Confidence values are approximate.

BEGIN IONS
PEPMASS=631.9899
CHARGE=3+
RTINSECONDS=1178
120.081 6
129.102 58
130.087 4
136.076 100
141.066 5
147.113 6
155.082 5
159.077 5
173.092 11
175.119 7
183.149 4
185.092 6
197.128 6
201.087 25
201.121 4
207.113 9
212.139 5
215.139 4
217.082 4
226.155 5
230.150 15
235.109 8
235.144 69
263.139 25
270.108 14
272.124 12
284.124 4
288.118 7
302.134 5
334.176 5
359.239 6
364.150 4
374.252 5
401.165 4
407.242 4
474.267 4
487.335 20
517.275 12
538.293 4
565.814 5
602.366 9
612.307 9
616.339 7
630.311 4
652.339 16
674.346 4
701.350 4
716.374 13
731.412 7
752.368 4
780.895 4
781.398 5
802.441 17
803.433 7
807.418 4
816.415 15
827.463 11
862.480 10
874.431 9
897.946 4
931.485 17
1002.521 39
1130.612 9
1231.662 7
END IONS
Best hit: VYAEAETKAEAEDLARK (confidence 99%)
PTMs: none; Molecular formula: C81H132N22O30; Calculated monoisotopic mass: 1892.9480 Da; Precursor error: -0.1 ppm; Bonds covered: 14 of 16; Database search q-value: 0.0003; Measured neutral mass: 1892.948 Da; Residues the ladder does not order: A5-E6, A15-R16
Assigned peaks: 147.113 = y1, 374.252 = y3, 487.335 = y4, 602.366 = y5, 731.412 = y6, 802.441 = y7, 931.485 = y8, 1002.521 = y9, 1130.612 = y10, 565.814 = y10 2+, 1231.662 = y11, 616.339 = y11 2+, 716.374 = y13 2+, 780.895 = y14 2+, 816.415 = y15 2+, 897.946 = y16 2+, 263.139 = b2, 334.176 = b3, 874.431 = b16 2+, 129.102 = y1-H2O, 130.087 = y1-NH3, 807.418 = y15-H2O 2+, 235.144 = a2, 173.092 = int AE-CO, 201.087 = int AE, 207.113 = int YA-CO, 212.139 = int TK-H2O, 230.150 = int TK, 235.109 = int YA, 272.124 = int AEA, 284.124 = int AET-H2O, 302.134 = int AET, 364.150 = int YAE, 401.165 = int AEAE, 136.076 = Imm-Y, 781.398 = y14 2+ isotope

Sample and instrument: The sample: organism: Alternaria alternata; material: resting conidia. Digestion was done with trypsin. Recorded on Q Exactive.